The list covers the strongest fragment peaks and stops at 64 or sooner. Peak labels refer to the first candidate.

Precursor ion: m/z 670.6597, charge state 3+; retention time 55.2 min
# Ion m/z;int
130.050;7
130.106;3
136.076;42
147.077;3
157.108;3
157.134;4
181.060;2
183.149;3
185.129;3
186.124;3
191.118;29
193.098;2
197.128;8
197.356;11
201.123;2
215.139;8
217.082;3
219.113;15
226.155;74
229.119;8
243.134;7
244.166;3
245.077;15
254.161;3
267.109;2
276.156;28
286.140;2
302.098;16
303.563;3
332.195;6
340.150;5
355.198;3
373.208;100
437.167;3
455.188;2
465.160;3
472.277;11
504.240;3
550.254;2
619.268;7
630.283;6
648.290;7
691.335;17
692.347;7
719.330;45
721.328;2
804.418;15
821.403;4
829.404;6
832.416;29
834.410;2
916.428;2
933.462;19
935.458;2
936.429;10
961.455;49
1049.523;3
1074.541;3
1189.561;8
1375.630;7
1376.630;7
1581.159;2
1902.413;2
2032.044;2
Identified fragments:
276.156: y2
373.208: y3
472.277: y4
821.403: y7
936.429: y8
1049.523: y9
254.161: b2
648.290: b5
719.330: b6
832.416: b7
961.455: b8
1074.541: b9
1189.561: b10
1375.630: b12
130.050: y1-H2O
355.198: y3-H2O
630.283: b5-H2O
691.335: a6
804.418: a7
933.462: a8
157.134: internal AL-CO
185.129: internal AL
197.128: internal VP
201.123: internal LD-CO
215.139: internal LE-CO
217.082: internal DE-CO
226.155: internal PK
229.119: internal LD
243.134: internal LE
245.077: internal DE
302.098: internal DEG
465.160: internal DEGY
136.076: Y immonium
1376.630: b12 M+1
Top hit: RPC(cam)FSALELDEGYVPKE
P(correct): 99%
Other possibilities: none in contention
Calculated mass: 2008.9564 Da | Precursor mass error: +0.4 ppm | Share of listed intensity explained: 80% | Bond coverage: 11 of 16 | From protein: Albumin (ALB, P35747) | Protein's organism: Equus caballus

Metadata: Sample species: Equus caballus. Sample conditions: material: dentin. Protease: trypsin. Data were collected on Q Exactive HF.